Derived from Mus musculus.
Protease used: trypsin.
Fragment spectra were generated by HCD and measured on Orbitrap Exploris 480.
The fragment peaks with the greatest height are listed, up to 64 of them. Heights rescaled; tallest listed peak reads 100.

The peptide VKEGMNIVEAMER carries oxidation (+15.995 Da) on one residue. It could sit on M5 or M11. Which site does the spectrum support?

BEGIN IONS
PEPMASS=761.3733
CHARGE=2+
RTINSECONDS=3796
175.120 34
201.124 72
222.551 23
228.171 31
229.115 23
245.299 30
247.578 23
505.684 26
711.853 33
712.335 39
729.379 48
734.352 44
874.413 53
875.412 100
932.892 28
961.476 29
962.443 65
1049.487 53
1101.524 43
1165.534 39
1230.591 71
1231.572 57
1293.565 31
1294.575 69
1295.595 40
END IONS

y6 at 734.352 and y8 at 961.476 can be explained by M5 but not by M11. The site is M5, that is, VKEGM(+15.99)NIVEAMER.

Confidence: 99%
Labelled peaks:
y1 175.120
y6 734.352
y8 961.476
y10 1165.534
y11 1294.575
y12(2+) 711.853
b2 228.171
prec-CH4SO(2+) 729.379